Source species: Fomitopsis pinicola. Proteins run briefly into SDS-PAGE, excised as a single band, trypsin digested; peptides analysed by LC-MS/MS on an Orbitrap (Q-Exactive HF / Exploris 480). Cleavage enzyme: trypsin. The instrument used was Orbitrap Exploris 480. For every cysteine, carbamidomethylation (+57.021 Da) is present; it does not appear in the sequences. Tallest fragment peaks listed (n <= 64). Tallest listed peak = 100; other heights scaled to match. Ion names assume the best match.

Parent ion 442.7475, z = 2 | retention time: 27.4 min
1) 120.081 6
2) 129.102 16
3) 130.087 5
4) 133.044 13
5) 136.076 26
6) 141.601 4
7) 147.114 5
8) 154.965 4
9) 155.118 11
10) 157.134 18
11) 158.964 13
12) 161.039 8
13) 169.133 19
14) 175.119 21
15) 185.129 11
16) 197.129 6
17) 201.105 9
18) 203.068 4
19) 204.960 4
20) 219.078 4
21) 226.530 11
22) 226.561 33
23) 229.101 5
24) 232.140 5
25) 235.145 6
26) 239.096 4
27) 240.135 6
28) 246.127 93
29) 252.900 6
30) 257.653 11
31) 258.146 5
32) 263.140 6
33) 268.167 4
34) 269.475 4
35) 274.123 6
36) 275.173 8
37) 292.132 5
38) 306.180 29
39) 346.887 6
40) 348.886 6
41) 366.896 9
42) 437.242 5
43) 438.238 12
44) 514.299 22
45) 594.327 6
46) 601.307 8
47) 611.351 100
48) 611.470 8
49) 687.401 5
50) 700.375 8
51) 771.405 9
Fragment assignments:
- 129.102: y1-H2O
- 130.087: y1-NH3
- 136.076: Y immonium
- 147.114: y1
- 157.134: a2
- 185.129: b2
- 258.146: y2-NH3
- 275.173: y2
- 438.238: y3
- 601.307: y4
- 700.375: y5
- 771.405: y6
Peptide: LAVYYQK (99%)
Modified residues: none | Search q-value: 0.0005